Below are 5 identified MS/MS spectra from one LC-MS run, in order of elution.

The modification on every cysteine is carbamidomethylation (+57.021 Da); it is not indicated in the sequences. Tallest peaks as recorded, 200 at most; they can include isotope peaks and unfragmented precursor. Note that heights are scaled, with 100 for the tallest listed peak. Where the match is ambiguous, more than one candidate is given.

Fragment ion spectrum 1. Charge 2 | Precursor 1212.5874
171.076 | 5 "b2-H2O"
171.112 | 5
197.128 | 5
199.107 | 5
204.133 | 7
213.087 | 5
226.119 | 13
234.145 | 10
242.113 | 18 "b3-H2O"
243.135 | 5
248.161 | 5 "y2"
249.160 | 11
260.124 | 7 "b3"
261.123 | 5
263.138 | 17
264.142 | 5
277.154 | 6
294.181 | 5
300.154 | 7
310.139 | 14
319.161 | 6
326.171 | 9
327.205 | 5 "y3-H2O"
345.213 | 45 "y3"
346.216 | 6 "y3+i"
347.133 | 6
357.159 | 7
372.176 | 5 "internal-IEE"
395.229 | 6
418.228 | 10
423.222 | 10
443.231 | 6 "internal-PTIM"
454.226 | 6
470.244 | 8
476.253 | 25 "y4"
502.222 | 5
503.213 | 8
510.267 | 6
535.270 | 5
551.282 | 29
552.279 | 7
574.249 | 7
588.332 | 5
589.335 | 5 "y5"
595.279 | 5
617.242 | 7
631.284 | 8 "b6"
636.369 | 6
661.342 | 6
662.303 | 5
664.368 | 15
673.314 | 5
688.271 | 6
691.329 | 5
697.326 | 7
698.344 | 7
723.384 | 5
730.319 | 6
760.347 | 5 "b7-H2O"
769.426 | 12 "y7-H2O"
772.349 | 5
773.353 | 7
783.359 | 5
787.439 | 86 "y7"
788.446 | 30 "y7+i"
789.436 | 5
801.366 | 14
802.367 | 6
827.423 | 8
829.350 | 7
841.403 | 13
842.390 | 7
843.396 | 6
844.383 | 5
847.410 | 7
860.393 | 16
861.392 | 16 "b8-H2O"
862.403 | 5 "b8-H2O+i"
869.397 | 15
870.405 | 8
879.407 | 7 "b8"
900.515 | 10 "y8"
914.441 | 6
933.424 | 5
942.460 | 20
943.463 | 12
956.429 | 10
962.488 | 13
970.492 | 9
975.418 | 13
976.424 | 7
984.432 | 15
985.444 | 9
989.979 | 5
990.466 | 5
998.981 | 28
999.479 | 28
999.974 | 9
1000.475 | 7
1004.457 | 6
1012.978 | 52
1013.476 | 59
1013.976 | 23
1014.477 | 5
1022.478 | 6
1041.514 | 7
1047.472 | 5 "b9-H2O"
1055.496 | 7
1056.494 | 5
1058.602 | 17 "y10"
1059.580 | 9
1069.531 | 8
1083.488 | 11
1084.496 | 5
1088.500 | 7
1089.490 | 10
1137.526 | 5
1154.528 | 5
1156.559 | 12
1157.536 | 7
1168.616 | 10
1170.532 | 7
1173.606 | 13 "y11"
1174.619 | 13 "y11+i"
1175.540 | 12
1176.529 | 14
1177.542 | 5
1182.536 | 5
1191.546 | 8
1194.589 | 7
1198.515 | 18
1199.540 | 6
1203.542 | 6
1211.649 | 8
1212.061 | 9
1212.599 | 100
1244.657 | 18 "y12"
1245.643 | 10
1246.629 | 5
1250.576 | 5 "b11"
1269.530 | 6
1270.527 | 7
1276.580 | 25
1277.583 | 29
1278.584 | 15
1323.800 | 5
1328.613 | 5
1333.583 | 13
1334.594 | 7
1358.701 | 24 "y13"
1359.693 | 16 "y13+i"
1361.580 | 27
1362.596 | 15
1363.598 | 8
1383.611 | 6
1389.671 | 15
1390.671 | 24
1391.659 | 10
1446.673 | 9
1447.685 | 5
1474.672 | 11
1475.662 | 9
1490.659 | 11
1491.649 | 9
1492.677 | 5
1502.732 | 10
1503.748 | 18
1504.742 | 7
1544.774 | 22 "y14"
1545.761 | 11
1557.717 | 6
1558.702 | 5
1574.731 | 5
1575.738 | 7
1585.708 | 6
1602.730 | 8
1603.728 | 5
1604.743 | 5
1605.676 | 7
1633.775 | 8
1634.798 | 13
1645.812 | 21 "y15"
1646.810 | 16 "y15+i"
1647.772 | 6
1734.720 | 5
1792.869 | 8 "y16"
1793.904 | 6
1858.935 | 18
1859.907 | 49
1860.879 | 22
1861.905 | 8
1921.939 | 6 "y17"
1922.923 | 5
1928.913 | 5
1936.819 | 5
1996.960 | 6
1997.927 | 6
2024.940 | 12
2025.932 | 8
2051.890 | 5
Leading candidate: STAIEEFTWNADGTIPTIMPTK isolated at M+1 (confident)
Explained intensity: 22%

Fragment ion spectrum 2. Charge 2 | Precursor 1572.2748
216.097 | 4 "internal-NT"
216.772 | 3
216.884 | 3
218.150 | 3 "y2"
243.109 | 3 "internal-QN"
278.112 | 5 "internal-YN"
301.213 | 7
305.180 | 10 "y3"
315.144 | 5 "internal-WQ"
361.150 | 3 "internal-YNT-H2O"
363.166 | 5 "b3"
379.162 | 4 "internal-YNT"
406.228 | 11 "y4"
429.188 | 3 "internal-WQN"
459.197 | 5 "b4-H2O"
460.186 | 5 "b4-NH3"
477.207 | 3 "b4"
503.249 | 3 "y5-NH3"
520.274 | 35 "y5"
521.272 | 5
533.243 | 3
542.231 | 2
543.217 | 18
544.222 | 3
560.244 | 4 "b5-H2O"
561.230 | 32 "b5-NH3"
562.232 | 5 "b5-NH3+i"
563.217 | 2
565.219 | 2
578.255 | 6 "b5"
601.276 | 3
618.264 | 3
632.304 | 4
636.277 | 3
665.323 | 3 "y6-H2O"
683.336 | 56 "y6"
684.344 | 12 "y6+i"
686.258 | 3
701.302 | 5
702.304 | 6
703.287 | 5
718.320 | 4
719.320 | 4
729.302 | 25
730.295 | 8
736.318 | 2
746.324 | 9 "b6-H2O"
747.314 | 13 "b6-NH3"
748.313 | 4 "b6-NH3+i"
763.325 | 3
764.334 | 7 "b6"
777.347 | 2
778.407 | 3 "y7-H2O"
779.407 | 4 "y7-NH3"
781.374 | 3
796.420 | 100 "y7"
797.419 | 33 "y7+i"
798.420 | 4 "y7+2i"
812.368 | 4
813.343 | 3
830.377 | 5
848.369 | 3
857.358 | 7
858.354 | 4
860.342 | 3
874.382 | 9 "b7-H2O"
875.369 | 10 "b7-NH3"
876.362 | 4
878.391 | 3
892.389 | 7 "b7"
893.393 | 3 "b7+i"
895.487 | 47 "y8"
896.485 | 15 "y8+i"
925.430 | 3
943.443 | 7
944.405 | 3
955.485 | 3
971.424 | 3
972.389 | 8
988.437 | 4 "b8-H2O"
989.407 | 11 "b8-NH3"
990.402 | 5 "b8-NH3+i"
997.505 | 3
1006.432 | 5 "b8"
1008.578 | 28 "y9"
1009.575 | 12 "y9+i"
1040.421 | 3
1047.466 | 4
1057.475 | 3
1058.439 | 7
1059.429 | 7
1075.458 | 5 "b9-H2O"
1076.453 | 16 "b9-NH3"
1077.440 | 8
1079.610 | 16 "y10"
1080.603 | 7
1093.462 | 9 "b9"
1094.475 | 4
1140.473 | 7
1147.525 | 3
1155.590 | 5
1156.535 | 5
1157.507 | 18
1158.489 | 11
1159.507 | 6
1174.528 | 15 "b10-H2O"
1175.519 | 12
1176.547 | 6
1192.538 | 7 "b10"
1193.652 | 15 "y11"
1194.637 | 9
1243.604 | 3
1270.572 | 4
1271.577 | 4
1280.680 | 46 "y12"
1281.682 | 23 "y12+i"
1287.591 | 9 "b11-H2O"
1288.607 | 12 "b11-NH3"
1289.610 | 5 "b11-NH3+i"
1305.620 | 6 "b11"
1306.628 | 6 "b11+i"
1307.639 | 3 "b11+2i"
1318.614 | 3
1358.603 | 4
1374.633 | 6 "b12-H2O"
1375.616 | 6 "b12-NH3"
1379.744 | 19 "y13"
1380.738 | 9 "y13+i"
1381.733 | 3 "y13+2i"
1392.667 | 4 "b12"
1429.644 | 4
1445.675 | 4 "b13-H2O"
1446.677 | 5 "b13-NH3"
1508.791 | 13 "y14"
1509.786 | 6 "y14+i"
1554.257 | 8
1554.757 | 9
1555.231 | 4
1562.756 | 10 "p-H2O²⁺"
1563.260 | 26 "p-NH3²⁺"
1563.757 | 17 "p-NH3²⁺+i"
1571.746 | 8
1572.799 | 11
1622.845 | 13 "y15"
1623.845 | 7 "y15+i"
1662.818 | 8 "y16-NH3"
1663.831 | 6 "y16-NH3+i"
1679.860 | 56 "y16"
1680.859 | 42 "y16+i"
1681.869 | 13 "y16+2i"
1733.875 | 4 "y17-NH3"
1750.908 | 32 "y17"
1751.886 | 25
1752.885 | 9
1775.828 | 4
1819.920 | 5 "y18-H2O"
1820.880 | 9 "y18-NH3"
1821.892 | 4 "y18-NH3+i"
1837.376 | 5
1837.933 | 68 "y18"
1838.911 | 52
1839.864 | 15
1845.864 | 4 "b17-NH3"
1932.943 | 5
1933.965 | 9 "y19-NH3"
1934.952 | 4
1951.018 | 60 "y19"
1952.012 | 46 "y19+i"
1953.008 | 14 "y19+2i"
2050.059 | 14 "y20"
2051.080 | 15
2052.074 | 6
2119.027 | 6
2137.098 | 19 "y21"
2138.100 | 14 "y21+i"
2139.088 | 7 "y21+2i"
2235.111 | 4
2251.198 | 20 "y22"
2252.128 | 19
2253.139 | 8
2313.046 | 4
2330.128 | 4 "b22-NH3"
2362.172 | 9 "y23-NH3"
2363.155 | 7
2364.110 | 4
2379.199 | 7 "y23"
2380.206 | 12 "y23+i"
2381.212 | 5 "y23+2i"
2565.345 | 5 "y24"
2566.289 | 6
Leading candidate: QAYNTWQNSVLSAGNEVSNALVLYNTSAK isolated at M+1 (confident)
Explained intensity: 71%

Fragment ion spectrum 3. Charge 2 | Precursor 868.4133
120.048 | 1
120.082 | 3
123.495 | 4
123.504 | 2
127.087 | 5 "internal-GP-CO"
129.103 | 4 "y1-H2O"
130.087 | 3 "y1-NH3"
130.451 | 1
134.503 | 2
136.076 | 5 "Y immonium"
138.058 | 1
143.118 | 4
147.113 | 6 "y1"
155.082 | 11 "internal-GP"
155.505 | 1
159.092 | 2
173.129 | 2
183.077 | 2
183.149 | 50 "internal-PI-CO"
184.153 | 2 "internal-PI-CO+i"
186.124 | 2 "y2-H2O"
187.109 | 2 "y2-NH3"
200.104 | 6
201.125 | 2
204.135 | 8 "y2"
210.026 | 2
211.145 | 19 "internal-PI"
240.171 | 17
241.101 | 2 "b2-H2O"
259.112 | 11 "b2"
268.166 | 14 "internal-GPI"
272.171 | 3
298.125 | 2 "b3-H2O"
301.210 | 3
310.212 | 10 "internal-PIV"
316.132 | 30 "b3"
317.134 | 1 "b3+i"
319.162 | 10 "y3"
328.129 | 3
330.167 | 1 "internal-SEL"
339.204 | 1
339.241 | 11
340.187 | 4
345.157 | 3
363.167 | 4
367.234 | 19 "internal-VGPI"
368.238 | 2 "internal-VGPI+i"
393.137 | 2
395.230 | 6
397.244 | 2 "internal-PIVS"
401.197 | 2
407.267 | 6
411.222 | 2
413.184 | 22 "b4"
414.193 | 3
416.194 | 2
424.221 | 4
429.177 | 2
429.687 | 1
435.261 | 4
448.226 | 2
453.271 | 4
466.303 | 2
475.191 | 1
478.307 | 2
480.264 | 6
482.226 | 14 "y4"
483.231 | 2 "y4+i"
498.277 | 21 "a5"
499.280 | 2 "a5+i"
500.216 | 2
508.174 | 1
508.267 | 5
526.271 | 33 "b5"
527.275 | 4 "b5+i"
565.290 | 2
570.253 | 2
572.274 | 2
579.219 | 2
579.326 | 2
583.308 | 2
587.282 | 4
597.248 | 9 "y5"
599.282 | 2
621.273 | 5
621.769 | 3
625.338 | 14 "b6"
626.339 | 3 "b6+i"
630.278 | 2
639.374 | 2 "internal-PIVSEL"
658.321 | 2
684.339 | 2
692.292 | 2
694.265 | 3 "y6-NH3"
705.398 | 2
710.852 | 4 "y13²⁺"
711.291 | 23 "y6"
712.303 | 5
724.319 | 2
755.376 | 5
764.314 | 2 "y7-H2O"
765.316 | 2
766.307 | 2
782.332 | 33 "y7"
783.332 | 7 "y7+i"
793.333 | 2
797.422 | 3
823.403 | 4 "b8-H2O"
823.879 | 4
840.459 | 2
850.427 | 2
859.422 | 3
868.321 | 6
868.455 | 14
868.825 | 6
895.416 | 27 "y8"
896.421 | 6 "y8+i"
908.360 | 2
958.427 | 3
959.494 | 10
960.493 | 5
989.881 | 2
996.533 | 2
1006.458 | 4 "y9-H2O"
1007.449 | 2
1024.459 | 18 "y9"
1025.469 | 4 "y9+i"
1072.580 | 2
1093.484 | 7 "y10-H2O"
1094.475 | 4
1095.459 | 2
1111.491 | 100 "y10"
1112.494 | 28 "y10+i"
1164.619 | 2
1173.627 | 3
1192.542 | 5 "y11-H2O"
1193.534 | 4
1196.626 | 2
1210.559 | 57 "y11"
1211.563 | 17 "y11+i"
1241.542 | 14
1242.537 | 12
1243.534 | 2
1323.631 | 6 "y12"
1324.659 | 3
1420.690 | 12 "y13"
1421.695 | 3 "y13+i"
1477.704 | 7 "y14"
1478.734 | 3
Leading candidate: [+27.9949]-MVGPIVSELANDYDGK (probable)
Explained intensity: 70%

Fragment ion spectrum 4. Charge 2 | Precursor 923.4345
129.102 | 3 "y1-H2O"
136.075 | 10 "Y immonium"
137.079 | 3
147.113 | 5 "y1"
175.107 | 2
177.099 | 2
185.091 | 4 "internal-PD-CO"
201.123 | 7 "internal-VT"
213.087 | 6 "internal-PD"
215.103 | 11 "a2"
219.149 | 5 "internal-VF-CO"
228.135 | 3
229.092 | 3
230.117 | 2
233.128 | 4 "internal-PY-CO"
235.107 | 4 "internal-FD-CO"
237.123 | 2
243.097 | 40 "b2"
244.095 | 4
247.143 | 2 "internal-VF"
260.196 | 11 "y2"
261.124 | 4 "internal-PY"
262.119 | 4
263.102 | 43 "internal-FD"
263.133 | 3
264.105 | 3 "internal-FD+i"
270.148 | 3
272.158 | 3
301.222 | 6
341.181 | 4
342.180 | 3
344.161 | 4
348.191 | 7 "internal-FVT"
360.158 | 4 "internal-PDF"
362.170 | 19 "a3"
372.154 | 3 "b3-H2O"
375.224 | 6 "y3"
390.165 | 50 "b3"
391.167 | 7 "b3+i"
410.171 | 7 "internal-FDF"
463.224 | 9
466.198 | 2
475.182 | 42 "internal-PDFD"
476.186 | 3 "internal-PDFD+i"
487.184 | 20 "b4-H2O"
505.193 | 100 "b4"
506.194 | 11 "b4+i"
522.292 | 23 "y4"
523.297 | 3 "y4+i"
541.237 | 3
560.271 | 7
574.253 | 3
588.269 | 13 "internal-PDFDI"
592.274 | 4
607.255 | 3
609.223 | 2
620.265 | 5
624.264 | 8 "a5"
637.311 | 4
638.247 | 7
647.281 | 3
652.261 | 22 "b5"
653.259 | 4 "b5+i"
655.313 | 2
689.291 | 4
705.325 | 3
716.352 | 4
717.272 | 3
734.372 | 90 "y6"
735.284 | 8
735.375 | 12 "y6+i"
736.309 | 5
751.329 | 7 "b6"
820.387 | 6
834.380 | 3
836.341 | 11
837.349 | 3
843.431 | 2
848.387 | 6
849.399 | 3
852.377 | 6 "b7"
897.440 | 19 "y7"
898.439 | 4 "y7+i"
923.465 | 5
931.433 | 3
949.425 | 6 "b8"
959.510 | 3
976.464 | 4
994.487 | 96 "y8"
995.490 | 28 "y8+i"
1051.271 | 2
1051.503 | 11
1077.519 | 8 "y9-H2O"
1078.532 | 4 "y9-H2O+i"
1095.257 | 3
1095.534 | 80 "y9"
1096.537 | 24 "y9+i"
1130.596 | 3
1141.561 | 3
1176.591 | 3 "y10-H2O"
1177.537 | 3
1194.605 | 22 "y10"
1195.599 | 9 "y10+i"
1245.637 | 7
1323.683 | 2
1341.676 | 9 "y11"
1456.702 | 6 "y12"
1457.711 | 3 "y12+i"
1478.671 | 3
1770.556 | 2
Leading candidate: [+27.9949]-DVFDFVTPYPDFDIK (probable)
Explained intensity: 81%

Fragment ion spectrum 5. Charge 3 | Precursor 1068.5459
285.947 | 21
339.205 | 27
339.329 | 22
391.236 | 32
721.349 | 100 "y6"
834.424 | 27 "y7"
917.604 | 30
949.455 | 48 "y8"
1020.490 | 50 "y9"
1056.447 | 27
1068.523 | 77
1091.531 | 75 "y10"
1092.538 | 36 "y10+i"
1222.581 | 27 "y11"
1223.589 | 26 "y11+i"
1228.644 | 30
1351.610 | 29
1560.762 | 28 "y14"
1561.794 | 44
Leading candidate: TTLVGQLALYVTMYSPLQMAADLPENYAK isolated at M+2 (probable)
Explained intensity: 55%

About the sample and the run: The analysed material came from Segatella baroniae B14. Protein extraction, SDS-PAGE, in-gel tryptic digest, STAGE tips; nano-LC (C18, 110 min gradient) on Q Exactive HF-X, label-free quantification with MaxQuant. Sample conditions: strain: B14; material: cells; medium: M2-B. Proteins were subjected to digestion with trypsin. Fragmented using HCD.